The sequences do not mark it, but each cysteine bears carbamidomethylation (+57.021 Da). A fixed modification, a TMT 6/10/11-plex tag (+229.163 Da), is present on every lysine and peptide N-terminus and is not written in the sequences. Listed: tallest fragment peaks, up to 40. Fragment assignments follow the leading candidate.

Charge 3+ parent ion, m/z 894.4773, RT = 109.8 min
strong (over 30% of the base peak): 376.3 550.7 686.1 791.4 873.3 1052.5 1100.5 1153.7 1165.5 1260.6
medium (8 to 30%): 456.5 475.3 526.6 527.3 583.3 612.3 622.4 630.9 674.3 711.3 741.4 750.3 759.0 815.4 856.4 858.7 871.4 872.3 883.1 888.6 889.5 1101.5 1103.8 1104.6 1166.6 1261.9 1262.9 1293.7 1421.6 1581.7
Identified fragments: y1 376.3, y2 475.3, y3 612.3, y4 741.4, y5 856.4, y7 1100.5, y7(2+) 550.7, y8 1260.6, y8(2+) 630.9, y10(2+) 759.0, y11(2+) 815.4, b3 527.3, b4 674.3, b6 889.5, b7 1052.5, b8 1165.5, b8(2+) 583.3, b9 1293.7, b10 1421.6, b10(2+) 711.3, b11 1581.7, b11(2+) 791.4, b16(2+) 1103.8, b17(2+) 1153.7, b6-H2O 871.4, y10-NH3(2+) or y10-H2O(2+) 750.3, b6-H2O M+1 872.3, y7 M+1 1101.5, b8 M+1 1166.6
Candidate sequences:
1. LIAFSQYLQQCPFDEHVK, 99%
Modifications: only the fixed ones; Chemical formula: C118[13C]8H191N27[15N]2O33S; Precursor mass error: +0.4 ppm; Explained intensity: 78%; Bond coverage: 13 of 17; Protein match: Albumin (ALB, P02769); Position in protein: 48-65; Taxon: Bos taurus; Peptide ends: one end was not made by the enzyme

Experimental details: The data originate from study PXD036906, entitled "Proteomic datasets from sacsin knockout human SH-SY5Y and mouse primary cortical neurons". Origin (species): Mus musculus. Enzyme: trypsin. Spectra were acquired by CID fragmentation. The fragment scans are low resolution (about ±0.5 m/z).